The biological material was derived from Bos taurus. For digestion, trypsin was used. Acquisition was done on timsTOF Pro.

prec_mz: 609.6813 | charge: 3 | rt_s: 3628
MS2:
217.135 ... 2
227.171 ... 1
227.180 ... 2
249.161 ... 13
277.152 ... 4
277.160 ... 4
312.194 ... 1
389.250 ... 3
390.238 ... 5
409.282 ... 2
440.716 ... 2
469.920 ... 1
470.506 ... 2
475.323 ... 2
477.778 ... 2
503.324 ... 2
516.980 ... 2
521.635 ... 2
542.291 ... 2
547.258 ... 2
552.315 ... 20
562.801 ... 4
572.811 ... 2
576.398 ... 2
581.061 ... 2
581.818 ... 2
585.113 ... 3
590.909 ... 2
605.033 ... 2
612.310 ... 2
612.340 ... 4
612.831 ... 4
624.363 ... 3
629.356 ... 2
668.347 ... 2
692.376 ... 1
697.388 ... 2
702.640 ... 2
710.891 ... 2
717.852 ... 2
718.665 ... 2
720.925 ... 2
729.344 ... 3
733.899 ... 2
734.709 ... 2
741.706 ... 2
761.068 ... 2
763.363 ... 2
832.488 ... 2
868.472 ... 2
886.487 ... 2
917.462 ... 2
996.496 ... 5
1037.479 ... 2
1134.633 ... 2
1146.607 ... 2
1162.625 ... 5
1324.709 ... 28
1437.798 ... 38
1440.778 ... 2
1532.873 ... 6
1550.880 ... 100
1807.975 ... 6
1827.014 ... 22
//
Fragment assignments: 389.25 y(3) +LTR, 552.32 y(4) +Y, 996.50 y(8), 562.80 y(9)(2+) +K, 612.34 y(10)(2+) +V, 1324.71 y(11) +T, 1437.80 y(12) +L, 1550.88 y(13) +L, 832.49 y(14)(2+) +I, 277.15 b(2) +YI, 390.24 b(3) +L, 503.32 b(4) +L, 1162.63 b(10), 581.82 b(10)(2+), 1532.87 y(13)-H2O, 572.81 b(10)-H2O(2+), 629.36 b(11)-H2O(2+), 710.89 b(12)-H2O(2+), 249.16 a(2), 1134.63 a(10), 1827.01 precursor
Best hit: YILLTVKDDTIYLTR (confident, 99%)
Modified residues: none
Molecular formula: C85H139N19O25
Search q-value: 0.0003